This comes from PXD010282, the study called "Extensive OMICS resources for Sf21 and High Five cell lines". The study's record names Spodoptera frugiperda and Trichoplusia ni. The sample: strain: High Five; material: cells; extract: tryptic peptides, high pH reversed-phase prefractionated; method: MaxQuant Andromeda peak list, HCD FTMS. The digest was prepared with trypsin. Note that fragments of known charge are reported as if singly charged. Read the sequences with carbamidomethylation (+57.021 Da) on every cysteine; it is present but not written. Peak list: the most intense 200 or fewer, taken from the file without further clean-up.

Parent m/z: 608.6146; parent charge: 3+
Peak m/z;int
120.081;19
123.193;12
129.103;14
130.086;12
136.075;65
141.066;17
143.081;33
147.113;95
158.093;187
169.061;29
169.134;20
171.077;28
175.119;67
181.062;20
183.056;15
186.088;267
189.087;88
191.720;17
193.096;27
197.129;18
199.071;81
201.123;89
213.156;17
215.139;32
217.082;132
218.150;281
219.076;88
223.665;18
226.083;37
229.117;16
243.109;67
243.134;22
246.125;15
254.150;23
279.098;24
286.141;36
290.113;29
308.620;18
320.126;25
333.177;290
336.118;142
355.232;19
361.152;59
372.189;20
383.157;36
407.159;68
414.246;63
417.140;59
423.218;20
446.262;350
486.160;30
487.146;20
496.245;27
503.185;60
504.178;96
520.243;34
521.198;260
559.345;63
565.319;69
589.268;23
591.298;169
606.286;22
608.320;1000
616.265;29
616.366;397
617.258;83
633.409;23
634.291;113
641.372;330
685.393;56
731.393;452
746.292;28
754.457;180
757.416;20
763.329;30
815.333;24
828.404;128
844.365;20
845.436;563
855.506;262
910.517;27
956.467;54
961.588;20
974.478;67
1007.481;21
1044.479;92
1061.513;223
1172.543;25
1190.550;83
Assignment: NAGYDIESENN(+0.98)GIIDAK, probability 99%
Modified residues: deamidation on N11
Elemental formula: C76H118N20O32
Calculated monoisotopic mass: 1822.8221 Da
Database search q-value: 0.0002
Protein match: T-complex protein 1 subunit theta (LOC113498305, A0A7E5W0E1)
Residues: 477-493
Protein's organism: Trichoplusia ni
Precursor neutral mass: 1822.822 Da
Residues whose order the peaks leave open: N1-A2, Y4-D5
Fragment matches: 147.113 is y1+ +K | 218.150 is y2+ +A | 333.177 is y3+ +D | 446.262 is y4+ +I | 559.345 is y5+ +I | 616.366 is y6+ +G | 731.393 is y7+ +N(+0.98) | 845.436 is y8+ +N | 423.218 is y8++ | 974.478 is y9+ +E | 1061.513 is y10+ +S | 1190.550 is y11+ +E | 186.088 is b2+ +NA | 243.109 is b3+ +G | 521.198 is b5+ +YD | 763.329 is b7+ +IE | 129.103 is y1-H2O+ | 130.086 is y1-NH3+ | 201.123 is y2-NH3+ | 828.404 is y8-NH3+ | 956.467 is y9-H2O+ | 1044.479 is y10-NH3+ | 1172.543 is y11-H2O+ | 169.061 is b2-NH3+ | 226.083 is b3-NH3+ | 503.185 is b5-H2O+ | 504.178 is b5-NH3+ | 617.258 is b6-NH3+ | 746.292 is b7-NH3+ | 158.093 is a2+ | 189.087 is internal ES-CO | 199.071 is internal ES-H2O | 215.139 is internal IE-CO | 217.082 is internal ES | 229.117 is internal DI | 243.134 is internal IE | 279.098 is internal YD | 286.141 is internal N(+0.98)GI | 336.118 is internal GYD | 136.075 is imm(Y)